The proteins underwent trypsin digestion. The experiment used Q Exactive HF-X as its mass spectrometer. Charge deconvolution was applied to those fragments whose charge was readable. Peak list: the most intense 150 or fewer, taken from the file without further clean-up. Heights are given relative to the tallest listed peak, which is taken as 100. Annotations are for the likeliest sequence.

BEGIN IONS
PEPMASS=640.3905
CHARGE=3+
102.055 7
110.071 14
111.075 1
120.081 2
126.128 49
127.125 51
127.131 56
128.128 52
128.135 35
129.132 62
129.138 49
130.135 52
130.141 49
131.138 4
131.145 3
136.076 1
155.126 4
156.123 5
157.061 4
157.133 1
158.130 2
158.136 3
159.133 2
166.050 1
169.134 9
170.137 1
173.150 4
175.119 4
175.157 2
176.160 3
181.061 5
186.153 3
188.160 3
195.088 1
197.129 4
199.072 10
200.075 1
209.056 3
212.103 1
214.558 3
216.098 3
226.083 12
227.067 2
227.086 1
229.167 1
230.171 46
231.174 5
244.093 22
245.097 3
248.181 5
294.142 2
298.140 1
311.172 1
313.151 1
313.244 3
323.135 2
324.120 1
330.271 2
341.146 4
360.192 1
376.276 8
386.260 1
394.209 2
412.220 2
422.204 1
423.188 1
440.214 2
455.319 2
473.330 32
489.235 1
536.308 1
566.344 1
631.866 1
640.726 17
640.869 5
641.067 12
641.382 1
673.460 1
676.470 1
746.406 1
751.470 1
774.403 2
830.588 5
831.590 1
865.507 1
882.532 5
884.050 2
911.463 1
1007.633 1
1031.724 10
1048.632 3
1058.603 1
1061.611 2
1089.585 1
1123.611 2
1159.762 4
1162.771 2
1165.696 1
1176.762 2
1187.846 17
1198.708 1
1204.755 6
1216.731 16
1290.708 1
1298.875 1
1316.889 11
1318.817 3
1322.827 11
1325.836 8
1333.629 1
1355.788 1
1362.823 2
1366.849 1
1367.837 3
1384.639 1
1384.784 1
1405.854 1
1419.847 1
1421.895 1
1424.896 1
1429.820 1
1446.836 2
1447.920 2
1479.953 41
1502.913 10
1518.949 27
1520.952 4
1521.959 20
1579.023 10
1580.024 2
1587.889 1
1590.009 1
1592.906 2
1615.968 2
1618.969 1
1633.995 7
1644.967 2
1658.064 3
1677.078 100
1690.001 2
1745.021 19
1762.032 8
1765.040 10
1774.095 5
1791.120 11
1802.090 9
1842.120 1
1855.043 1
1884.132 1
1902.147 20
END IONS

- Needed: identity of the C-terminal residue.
  Lysine [K].

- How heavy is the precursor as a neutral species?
  1918.150 Da, which is the difference m/z − 1.00728 multiplied by 3.

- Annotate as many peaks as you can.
  102.055 a1; 126.128 tag reporter; 127.125 tag reporter; 127.131 tag reporter; 128.128 tag reporter; 128.135 tag reporter; 129.132 tag reporter; 129.138 tag reporter; 130.135 tag reporter; 130.141 tag reporter; 131.138 tag reporter; 131.145 tag reporter; 136.076 Y immonium; 216.098 a2; 226.083 b2-H2O; 227.067 b2-NH3; 227.086 b2-H2O 13C; 230.171 intact tag; 231.174 intact tag 13C; 244.093 b2; 245.097 b2 13C; 311.172 internal NPV; 313.151 a3; 323.135 b3-H2O; 324.120 b3-NH3; 341.146 b3; 360.192 internal PVY; 376.276 y1; 412.220 a4; 422.204 b4-H2O; 423.188 b4-NH3; 440.214 b4; 455.319 y2-H2O; 473.330 y2; 489.235 internal PVYE; 830.588 y3; 831.590 y3 13C; 1007.633 internal YEK[+229.1629]K[+229.1629]; 1089.585 b7; 1187.846 y4; 1298.875 y5-H2O; 1316.889 y5; 1429.820 b8-NH3; 1446.836 b8; 1479.953 y6; 1579.023 y7; 1580.024 y7 13C; 1658.064 y8-H2O

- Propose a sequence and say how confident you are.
  ENPVYEK[+229.1629]K[+229.1629]PK[+229.1629] (high)